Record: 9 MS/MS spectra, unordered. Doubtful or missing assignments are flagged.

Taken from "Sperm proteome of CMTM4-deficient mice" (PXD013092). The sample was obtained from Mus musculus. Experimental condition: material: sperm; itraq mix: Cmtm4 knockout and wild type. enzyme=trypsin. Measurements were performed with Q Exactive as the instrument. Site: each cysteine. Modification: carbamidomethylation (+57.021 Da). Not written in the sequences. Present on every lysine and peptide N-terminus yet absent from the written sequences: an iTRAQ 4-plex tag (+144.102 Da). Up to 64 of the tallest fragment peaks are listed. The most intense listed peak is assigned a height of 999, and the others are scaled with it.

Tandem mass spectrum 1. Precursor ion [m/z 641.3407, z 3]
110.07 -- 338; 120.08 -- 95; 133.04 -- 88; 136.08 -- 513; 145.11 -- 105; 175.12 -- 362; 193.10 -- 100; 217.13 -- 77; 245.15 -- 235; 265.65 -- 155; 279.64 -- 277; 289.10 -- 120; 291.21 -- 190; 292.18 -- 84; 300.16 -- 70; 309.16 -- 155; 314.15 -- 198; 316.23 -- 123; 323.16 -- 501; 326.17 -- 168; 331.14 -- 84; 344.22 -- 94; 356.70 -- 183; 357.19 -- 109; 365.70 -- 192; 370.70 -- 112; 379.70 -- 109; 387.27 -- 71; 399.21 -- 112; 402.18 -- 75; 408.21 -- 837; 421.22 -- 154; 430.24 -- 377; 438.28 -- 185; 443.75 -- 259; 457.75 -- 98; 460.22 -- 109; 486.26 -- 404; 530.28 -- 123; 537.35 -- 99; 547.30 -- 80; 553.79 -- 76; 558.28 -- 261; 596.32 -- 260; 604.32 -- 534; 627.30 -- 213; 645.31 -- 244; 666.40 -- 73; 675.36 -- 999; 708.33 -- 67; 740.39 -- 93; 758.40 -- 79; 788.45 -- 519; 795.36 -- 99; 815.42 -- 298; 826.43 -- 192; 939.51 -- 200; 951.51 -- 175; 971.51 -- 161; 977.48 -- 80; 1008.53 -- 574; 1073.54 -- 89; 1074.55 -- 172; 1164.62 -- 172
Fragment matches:
- y1 +R, 175.12
- y3 +LV, 387.27
- y4 +C, 547.30
- y5 +G, 604.32
- y6 +A, 675.36
- y7 +L, 788.45
- y8 +Y, 951.51
- y9 +G, 1008.53
- y11 +GV, 1164.62
- b1 +F, 292.18
- b2 +E, 421.22
- b3 +H, 558.28
- b3++, 279.64
- b4 +S, 645.31
- b4++, 323.16
- b5 +L, 758.40
- b5++, 379.70
- b6 +G, 815.42
- b6++, 408.21
- b7++ +V, 457.75
- b8 +G, 971.51
- b8++, 486.26
- b4-H2O, 627.30
- b4-H2O++, 314.15
- b5-H2O, 740.39
- b5-H2O++, 370.70
- b6-H2O++, 399.21
- a3, 530.28
- internal AGC, 289.10
- internal GCL, 331.14
- internal LAGC, 402.18
- Imm-H, 110.07
- Imm-F, 120.08
- Imm-C(cam), 133.04
- Imm-Y, 136.08
- intact tag, 145.11
Likeliest peptide: FEHSLGVGYLAGCLVR
Probability: 99%
Protein's organism: Mus musculus

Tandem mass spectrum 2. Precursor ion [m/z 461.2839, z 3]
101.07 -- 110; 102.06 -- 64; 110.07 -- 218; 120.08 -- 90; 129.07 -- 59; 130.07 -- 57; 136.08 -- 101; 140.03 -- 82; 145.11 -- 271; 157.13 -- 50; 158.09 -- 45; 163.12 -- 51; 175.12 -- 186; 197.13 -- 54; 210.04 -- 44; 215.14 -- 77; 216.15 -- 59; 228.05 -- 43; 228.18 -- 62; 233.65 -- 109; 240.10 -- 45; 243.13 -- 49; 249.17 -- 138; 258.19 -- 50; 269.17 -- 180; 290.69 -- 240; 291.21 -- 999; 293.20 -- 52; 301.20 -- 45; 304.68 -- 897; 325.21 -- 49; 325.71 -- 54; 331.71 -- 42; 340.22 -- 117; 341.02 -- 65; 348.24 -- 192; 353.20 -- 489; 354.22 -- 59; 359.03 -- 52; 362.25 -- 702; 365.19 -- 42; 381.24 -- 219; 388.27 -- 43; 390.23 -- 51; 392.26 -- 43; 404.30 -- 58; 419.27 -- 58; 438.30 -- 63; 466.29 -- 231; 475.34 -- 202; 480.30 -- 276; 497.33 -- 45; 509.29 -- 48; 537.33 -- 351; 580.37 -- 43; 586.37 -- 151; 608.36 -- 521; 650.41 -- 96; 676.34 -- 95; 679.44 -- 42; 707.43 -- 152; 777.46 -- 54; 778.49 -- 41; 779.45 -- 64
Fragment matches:
- y1 +K, 291.21
- y2 +A, 362.25
- y3 +I, 475.34
- b1 +A, 216.15
- b2 +H, 353.20
- b3 +I, 466.29
- b3++, 233.65
- b4 +A, 537.33
- b4++, 269.17
- b5 +L, 650.41
- b5++, 325.71
- b6 +E, 779.45
- b6++, 390.23
- y4-NH3, 586.37
- a2, 325.21
- a3, 438.30
- internal LE-CO, 215.14
- internal LE, 243.13
- Imm-Q, 101.07
- Imm-E, 102.06
- Imm-H, 110.07
- intact tag, 145.11
Likeliest peptide: AHIALEQIAK
Probability: 99%
Protein's organism: Mus musculus

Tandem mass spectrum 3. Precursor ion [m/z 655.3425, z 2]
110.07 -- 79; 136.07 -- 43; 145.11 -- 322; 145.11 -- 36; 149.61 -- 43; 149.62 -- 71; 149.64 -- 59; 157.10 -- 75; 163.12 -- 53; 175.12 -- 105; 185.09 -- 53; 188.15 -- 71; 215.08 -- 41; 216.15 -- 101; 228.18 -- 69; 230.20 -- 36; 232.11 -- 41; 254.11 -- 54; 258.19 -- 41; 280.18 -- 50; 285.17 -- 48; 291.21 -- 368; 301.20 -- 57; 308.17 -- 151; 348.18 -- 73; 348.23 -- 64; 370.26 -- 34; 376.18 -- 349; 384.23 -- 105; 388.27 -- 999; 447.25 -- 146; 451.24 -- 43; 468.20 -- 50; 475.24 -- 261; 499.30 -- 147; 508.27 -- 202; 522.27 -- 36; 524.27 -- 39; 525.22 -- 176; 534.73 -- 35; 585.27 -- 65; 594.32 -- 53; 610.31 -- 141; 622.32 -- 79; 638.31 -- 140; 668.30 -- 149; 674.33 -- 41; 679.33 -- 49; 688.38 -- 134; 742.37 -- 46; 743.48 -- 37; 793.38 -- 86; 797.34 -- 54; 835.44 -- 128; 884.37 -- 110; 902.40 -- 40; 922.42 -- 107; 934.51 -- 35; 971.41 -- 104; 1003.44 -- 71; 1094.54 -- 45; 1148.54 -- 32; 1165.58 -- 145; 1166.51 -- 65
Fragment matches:
- y1 +K, 291.21
- y2 +P, 388.27
- y5 +GNE, 688.38
- y6 +F, 835.44
- y7 +V, 934.51
- y8 +C, 1094.54
- b1 +A, 216.15
- b2 +C, 376.18
- b3 +V, 475.24
- b4 +F, 622.32
- b5 +G, 679.33
- b6 +N, 793.38
- b7 +E, 922.42
- y2-H2O, 370.26
- y3-H2O, 499.30
- a1, 188.15
- a2, 348.18
- a3, 447.25
- a4, 594.32
- intact tag, 145.11
Likeliest peptide: ACVFGNEPK
Probability: 99%
Protein's organism: Mus musculus

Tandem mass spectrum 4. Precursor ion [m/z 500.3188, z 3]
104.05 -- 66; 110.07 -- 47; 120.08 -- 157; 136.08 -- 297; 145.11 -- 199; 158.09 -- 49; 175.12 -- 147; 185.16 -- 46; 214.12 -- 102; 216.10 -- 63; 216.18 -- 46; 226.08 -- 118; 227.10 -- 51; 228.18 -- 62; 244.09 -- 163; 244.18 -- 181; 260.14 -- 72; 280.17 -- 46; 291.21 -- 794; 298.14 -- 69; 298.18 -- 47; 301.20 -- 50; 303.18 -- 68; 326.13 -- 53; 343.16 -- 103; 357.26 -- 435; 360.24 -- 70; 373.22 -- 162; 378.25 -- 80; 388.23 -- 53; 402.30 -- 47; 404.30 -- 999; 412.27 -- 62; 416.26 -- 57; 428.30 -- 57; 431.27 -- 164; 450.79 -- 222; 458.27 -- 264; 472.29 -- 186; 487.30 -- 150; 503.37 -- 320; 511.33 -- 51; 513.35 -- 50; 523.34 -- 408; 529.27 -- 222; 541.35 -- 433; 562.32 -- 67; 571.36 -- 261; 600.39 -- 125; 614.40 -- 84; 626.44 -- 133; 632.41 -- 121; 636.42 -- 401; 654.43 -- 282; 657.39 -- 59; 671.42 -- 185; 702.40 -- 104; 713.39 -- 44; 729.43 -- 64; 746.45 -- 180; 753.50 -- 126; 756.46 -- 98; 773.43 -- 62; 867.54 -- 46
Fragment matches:
- y1 +K, 291.21
- y2 +L, 404.30
- y3 +V, 503.37
- y4 +E, 632.41
- y5 +N, 746.45
- b1 +V, 244.18
- b2 +L, 357.26
- b4 +PS, 541.35
- b5 +I, 654.43
- b6 +V, 753.50
- b7 +N, 867.54
- y4-H2O, 614.40
- y5-NH3, 729.43
- b4-H2O, 523.34
- b5-H2O, 636.42
- a1, 216.18
- a4, 513.35
- a5, 626.44
- internal VN, 214.12
- internal NE-CO, 216.10
- internal NE-H2O, 226.08
- internal NE, 244.09
- internal LPS-H2O, 280.17
- internal LPS, 298.18
- internal VNE, 343.16
- intact tag, 145.11
Likeliest peptide: VLPSIVNEVLK
Probability: 99%
Protein's organism: Mus musculus

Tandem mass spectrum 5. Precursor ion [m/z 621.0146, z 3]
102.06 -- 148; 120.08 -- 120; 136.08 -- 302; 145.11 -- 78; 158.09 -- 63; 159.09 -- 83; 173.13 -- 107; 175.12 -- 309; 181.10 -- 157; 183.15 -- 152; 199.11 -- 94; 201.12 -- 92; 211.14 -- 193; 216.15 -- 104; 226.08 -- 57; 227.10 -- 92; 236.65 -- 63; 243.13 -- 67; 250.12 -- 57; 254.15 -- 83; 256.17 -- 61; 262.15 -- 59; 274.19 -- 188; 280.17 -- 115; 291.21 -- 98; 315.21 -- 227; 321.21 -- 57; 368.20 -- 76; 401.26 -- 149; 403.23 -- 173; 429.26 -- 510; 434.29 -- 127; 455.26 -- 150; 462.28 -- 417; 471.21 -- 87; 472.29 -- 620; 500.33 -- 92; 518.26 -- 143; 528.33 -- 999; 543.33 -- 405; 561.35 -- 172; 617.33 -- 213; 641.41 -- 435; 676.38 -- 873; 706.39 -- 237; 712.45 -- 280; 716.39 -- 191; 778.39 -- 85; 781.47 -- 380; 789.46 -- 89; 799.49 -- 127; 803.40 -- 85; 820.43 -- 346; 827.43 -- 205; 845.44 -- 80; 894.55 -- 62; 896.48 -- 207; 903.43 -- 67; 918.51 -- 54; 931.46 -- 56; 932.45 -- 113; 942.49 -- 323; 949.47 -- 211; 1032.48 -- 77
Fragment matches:
- y1 +R, 175.12
- b1 +A, 216.15
- b2 +V, 315.21
- b3 +F, 462.28
- b4 +V, 561.35
- b5 +D, 676.38
- b6 +L, 789.46
- b7 +E, 918.51
- y1-NH3, 158.09
- a3, 434.29
- Imm-E, 102.06
- Imm-F, 120.08
- intact tag, 145.11
Likeliest peptide: AVFVDLEPTVIDEIR isolated at M+1
Probability: 80%

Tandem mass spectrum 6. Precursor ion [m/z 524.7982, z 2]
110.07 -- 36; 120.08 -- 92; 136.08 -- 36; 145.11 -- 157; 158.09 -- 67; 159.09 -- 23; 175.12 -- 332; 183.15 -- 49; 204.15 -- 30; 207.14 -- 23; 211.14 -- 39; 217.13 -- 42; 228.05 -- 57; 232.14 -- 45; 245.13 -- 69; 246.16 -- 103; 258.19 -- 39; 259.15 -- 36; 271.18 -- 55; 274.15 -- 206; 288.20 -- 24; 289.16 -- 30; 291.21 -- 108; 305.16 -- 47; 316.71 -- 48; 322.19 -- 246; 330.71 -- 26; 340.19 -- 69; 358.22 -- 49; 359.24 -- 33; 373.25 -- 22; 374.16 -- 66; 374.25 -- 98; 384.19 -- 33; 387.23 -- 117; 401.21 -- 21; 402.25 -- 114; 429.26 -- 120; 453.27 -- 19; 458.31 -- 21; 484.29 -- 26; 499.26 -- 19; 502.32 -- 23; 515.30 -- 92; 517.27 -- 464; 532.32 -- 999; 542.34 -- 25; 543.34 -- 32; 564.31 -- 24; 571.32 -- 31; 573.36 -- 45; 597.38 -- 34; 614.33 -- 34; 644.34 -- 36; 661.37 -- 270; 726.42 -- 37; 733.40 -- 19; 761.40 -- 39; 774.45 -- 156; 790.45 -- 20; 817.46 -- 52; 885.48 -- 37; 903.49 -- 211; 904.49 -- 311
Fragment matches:
- y1 +R, 175.12
- y2 +L, 288.20
- y4 +PF, 532.32
- y7 +GLD, 817.46
- b1 +S, 232.14
- b2 +G, 289.16
- b3 +L, 402.25
- b4 +D, 517.27
- b5 +P, 614.33
- b6 +F, 761.40
- y1-NH3, 158.09
- y2-NH3, 271.18
- y4-NH3, 515.30
- b4-H2O, 499.26
- a1, 204.15
- a3, 374.25
- a6, 733.40
- internal PF-CO, 217.13
- internal PF, 245.13
- Imm-F, 120.08
- intact tag, 145.11
Likeliest peptide: SGLDPFLR
Probability: 99%
Protein's organism: Mus musculus

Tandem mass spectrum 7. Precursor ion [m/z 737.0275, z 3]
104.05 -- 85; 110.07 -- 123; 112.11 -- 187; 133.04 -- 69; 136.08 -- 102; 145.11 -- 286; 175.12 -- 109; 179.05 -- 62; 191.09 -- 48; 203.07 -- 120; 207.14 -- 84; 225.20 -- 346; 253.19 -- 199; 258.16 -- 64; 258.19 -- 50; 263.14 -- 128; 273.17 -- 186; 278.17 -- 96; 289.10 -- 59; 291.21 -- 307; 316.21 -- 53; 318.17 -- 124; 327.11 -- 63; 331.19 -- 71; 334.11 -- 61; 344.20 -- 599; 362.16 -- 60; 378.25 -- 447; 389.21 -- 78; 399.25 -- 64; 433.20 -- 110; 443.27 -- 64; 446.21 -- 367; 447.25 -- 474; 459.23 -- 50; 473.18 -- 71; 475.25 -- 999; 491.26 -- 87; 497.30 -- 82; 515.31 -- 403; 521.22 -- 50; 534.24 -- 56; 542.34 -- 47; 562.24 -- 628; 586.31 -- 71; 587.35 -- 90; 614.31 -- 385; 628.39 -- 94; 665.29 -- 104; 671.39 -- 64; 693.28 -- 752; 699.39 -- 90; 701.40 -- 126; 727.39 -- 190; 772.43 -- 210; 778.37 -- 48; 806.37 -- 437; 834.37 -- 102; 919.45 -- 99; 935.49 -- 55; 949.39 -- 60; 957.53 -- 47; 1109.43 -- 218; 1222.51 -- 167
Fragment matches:
- y1 +K, 291.21
- y2 +S, 378.25
- y3 +H, 515.31
- y3++, 258.16
- y4 +I, 628.39
- y7 +SNQ, 957.53
- b2 +GC, 362.16
- b3 +A, 433.20
- b4 +E, 562.24
- b5 +M, 693.28
- b6 +I, 806.37
- b7 +I, 919.45
- y3-H2O, 497.30
- a4, 534.24
- a5, 665.29
- a6, 778.37
- internal SMD, 334.11
- Imm-M, 104.05
- Imm-H, 110.07
- Imm-C(cam), 133.04
- intact tag, 145.11
Likeliest peptide: GCAEMIISMDSNQIHSK
Probability: 99%
Protein's organism: Mus musculus

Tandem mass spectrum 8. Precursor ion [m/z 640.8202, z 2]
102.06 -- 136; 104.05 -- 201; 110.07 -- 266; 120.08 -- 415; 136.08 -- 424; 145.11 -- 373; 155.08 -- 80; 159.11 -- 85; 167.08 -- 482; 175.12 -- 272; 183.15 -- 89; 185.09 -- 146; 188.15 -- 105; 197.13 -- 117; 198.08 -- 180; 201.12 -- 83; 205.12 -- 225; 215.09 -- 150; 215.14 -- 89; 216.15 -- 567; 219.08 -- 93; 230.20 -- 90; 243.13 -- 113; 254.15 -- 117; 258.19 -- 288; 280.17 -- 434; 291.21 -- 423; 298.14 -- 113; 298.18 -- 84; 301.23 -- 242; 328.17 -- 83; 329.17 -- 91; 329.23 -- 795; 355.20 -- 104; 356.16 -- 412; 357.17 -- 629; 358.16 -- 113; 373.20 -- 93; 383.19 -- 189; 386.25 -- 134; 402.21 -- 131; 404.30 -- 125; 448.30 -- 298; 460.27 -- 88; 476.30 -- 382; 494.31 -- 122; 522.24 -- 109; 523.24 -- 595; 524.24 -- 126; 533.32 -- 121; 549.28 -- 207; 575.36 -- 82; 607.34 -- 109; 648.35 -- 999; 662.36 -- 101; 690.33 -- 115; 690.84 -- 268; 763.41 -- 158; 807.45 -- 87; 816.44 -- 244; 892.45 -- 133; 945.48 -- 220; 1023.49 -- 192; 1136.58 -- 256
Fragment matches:
- y2 +SV, 205.12
- b1 +I, 258.19
- b2 +Q, 386.25
- b3 +F, 533.32
- b4 +D, 648.35
- b6 +PA, 816.44
- b7 +E, 945.48
- a1, 230.20
- internal PAE, 298.14
- Imm-E, 102.06
- Imm-M, 104.05
- Imm-F, 120.08
- intact tag, 145.11
Likeliest peptide: IQFDPAEMSV
Probability: 99%
Protein's organism: Mus musculus

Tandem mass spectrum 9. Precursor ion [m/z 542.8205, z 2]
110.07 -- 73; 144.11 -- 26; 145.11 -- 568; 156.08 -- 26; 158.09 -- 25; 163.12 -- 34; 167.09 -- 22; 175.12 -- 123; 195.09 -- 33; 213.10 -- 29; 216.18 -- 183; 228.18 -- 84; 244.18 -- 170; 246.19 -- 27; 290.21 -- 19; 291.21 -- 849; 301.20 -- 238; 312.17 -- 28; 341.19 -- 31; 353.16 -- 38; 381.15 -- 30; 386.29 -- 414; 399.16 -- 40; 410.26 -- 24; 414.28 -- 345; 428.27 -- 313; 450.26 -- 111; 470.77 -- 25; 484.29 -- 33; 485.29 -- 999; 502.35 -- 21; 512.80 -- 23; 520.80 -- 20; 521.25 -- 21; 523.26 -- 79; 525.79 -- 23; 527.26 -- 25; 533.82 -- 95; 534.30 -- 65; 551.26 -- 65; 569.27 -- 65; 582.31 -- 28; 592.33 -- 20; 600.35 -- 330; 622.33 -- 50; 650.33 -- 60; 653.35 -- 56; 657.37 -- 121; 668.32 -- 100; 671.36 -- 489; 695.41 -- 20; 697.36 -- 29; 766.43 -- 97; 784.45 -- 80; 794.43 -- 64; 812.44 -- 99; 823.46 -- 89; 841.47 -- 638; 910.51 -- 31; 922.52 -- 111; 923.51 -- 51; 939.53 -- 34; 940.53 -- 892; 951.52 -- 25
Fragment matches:
- y1 +K, 291.21
- y2 +H, 428.27
- y3 +G, 485.29
- y5 +AD, 671.36
- y6 +I, 784.45
- y7 +G, 841.47
- b1 +V, 244.18
- b2 +G, 301.20
- b3 +I, 414.28
- b5 +AD, 600.35
- b6 +G, 657.37
- b7 +H, 794.43
- y2-H2O, 410.26
- y4-H2O, 582.31
- y5-H2O, 653.35
- y6-H2O, 766.43
- y7-H2O, 823.46
- a1, 216.18
- a3, 386.29
- parent-H2O++, 533.82
- parent-NH3++, 534.30
- internal GH-CO, 167.09
- internal GH, 195.09
- internal ADGH, 381.15
- Imm-H, 110.07
- intact tag, 145.11
Likeliest peptide: VGIADGHK
Probability: 99%
Protein's organism: Mus musculus